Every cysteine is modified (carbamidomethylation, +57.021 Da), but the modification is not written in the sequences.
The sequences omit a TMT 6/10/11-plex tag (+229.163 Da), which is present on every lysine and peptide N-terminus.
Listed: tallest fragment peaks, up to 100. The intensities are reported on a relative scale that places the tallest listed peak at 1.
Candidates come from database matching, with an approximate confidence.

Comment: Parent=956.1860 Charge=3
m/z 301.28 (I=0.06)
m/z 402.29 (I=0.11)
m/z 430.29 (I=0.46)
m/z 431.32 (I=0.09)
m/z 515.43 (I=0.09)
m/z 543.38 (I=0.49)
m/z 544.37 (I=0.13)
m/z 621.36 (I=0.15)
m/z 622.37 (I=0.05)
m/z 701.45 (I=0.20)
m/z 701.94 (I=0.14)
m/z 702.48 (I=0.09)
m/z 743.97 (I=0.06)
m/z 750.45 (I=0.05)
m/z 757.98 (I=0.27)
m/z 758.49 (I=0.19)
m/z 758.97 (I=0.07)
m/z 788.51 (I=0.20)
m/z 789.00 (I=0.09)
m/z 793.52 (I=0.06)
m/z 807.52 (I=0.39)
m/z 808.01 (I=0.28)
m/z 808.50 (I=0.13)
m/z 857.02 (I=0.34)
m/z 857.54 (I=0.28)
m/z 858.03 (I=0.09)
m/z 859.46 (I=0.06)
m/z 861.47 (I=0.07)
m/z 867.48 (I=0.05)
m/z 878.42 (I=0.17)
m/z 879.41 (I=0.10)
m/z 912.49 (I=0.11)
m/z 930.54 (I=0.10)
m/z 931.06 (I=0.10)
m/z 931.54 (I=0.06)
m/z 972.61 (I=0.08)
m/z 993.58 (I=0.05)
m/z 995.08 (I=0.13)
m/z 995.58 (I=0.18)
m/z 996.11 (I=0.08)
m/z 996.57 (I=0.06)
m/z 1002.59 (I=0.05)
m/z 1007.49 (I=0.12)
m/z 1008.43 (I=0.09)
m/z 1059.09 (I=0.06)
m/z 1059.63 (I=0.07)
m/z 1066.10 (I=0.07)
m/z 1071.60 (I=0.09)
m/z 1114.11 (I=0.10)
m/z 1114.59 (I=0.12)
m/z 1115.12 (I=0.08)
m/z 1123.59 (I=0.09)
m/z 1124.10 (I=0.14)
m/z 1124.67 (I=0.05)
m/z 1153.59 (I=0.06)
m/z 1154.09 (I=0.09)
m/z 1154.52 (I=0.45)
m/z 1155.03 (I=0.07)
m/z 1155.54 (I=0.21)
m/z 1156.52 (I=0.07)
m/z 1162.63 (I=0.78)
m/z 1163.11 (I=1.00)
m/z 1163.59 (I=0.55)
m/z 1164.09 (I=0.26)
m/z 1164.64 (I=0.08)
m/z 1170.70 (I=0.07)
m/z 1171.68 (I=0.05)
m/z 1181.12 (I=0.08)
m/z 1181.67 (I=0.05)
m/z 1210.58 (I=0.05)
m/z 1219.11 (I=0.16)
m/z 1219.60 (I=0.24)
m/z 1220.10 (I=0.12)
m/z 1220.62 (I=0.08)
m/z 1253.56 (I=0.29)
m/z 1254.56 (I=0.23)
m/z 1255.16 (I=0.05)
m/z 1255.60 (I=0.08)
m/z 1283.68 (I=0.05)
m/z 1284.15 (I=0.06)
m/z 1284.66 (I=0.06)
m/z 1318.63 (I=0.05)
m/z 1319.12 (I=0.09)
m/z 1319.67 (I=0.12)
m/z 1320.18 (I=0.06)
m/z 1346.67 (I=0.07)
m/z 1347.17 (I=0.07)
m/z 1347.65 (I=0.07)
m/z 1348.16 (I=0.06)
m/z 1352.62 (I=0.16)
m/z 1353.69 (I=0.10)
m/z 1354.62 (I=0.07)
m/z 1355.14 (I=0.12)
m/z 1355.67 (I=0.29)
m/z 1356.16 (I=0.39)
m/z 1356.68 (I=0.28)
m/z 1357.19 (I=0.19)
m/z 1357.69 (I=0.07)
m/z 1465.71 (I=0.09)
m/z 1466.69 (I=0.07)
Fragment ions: b1 at 301.28; a2 at 402.29; b2 at 430.29; b2 isotope at 431.32; a3 at 515.43; b3 at 543.38; b3 isotope at 544.37; y5 at 621.36; b9 2+ at 701.45; y6 at 750.45; b10 2+ at 757.98; b11 2+ at 807.52; b12 2+ at 857.02; y7-NH3 at 861.47; y7 at 878.42; y7 isotope at 879.41; y13 2+ at 912.49; b13 2+ at 930.54; y14 2+ at 993.58; b14 2+ at 995.58; y8 at 1007.49; y8 isotope at 1008.43; b15 2+ at 1059.09; y17 2+ at 1114.11; b16 2+ at 1124.10; y18-H2O 2+ at 1153.59; y9 at 1154.52; y18 2+ at 1163.11; y19 2+ at 1219.60; y10 at 1253.56; y10 isotope at 1254.56; y20 2+ at 1283.68; b20 2+ at 1346.67; y11 at 1352.62; y11 isotope at 1353.69; y12 at 1465.71; y12 isotope at 1466.69
Likeliest peptide: AELPPGSYKLVVFEQENFQGR
Probability: 99%
Runners-up: none in contention
Modifications: only the fixed ones
Chemical formula: C126[13C]8H206N30[15N]2O37
Calculated mass: 2865.5431 Da
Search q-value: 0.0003
From protein: Beta-crystallin B1 (CRYBB1, P07318)
Organism: Bos taurus
Measured neutral mass: 2865.536 Da
Stretches of unproven order: P5-S7, N17-G20

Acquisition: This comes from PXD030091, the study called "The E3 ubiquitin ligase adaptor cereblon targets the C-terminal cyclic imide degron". The study covers Homo sapiens and Bos taurus. The protease used was trypsin. MS instrument: Orbitrap Fusion Lumos | fragmentation: CID. Fragment m/z values are accurate only to about 0.5.